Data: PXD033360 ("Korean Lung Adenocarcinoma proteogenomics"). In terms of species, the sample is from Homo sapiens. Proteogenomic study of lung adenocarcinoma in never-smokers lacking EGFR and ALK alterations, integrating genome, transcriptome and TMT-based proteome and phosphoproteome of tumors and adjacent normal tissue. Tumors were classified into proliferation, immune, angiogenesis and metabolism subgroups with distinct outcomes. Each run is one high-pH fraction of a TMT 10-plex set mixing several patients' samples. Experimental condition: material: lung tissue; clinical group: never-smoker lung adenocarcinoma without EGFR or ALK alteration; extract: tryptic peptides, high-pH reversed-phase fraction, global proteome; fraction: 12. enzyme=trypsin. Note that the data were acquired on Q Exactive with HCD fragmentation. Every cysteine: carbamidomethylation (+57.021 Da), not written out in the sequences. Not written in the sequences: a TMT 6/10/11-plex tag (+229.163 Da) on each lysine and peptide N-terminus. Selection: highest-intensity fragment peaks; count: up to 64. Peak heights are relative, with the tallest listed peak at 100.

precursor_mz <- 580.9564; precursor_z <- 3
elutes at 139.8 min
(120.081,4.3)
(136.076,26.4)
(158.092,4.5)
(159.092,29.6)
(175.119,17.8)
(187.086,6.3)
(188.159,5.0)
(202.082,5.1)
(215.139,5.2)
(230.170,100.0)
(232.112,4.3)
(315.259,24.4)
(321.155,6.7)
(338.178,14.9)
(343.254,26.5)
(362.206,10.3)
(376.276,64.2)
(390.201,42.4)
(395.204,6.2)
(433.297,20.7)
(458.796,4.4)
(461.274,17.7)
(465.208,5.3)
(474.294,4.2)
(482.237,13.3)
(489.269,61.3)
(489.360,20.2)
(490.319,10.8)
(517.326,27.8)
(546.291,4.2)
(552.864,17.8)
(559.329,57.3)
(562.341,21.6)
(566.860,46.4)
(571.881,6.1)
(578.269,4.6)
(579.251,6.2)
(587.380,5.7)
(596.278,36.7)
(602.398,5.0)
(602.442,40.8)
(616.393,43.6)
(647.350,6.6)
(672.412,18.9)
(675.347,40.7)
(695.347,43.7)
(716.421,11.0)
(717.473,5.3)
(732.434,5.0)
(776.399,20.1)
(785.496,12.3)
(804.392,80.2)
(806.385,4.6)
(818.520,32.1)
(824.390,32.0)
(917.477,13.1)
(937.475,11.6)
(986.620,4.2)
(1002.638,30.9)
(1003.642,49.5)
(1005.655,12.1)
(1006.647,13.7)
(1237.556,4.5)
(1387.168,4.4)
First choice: CVWEIEVNSGYR (99%)
PTMs: only the fixed ones | Formula: C74[13C]4H118N19[15N]O23S | Error: -1.7 ppm | Backbone bonds with an ion: 11 of 11 | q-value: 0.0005 | Protein match: Scavenger receptor cysteine-rich domain-containing protein DMBT1 (DMBT1, Q9UGM3) | Organism: Homo sapiens | Observed mass: 1739.847 Da | Stretches of unproven order: none
Identified fragments: y1 175.12, y2 338.18, y3 395.20, y4 482.24, y5 596.28, y6 695.35, y7 824.39, y8 937.48, b1 390.20, b2 489.27, b3 675.35, b4 804.39, b5 917.48, y1-NH3 158.09, y2-NH3 321.16, y4-NH3 465.21, y5-H2O 578.27, y5-NH3 579.25, y7-H2O 806.39, a1 362.21, a2 461.27, a3 647.35, a4 776.40, immonium Y 136.08, immonium W 159.09, intact tag 230.17